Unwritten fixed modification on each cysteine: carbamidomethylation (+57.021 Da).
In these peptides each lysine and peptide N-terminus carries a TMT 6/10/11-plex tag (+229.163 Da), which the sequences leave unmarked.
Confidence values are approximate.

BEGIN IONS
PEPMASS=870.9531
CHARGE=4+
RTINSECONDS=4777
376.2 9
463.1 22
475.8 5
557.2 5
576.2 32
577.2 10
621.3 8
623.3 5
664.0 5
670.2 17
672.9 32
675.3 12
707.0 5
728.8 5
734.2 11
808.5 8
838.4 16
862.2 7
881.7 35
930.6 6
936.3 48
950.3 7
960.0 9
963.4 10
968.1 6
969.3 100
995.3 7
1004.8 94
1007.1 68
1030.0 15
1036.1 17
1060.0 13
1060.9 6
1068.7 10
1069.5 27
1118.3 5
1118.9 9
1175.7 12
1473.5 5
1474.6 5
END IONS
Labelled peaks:
- 376.2: y1 +K
- 463.1: y2 +S
- 576.2: y3 +L
- 675.3: y4 +V
- 838.4: y5 +Y
- 1004.8: y15^2
- 670.2: y15^3
- 1069.5: y16^2 +E
- 1118.9: y17^2 +V
- 1175.7: y18^2 +N
- 621.3: b3 +EYV
- 734.2: b4 +L
- 623.3: b8^2
- 672.9: b9^2 +V
- 1473.5: b10 +E
- 808.5: b18^3
- 881.7: b20^3 +GY
- 936.3: b21^3 +Y
- 969.3: b22^3 +V
- 1007.1: b23^3 +L
- 995.3: y15-H2O^2
- 1060.0: y16-H2O^2
- 950.3: b6-H2O
- 577.2: y3 iso1
- 1474.6: b10 iso1
Putative IDs: {"EYVLFSYNVEPVYQHSHTGYYVLSK": "99%"}
Formula: C159[13C]8H240N34[15N]2O45
Calculated monoisotopic mass: 3479.7807 Da
Share of listed intensity explained: 84%
Taxon: Mus musculus
Measured neutral mass: 3479.783 Da
Order not fixed by the main ion series: E1-V3, F5-Y7, P11-T18, G19-Y20

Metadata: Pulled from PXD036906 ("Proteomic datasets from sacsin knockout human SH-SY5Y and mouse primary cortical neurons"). The biological material was derived from Mus musculus. Cleavage enzyme: trypsin. Frag. method: CID. Expect fragment mass errors of up to 0.5 m/z.